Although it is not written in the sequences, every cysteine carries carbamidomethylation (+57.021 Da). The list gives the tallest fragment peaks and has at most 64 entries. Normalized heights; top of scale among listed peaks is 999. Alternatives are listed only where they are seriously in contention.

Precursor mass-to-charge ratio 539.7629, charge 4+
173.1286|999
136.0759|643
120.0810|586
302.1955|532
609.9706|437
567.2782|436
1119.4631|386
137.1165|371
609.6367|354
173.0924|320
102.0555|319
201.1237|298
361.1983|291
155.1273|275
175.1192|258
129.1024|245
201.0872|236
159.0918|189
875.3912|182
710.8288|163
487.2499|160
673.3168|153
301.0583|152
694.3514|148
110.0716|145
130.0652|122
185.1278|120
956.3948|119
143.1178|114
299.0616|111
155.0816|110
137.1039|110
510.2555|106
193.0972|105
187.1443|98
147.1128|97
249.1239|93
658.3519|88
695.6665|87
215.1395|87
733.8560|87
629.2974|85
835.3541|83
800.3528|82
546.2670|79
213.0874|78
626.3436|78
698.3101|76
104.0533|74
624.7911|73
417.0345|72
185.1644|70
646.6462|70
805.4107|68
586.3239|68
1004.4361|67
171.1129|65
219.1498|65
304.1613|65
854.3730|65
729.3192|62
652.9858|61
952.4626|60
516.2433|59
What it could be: {"AEEPRDLPDNPERFEWR": "confident"}
Modifications: none
Mass error: +6.6 ppm
Protein's organism: Homo sapiens
Measured neutral mass: 2155.022 Da
Ions assigned: imm(E) 102.0555, imm(F) 120.0810, imm(W) 159.0918, a2 173.0924, y1 175.1192, b2 201.0872, y2 361.1983, y7 2+ 510.2555, y8 2+ 567.2782, y14 3+ 609.6367, y14 3+ iso1 609.9706, y9 2+ 624.7911, y10 2+ 673.3168, int PRDLPD 694.3514, y16 3+ 695.6665, b6 698.3101

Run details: The sample comes from Homo sapiens. The sample: material: breast tumour tissue (FFPE) spiked with super-SILAC mix. Protease for the digest: trypsin. Fragmentation by HCD.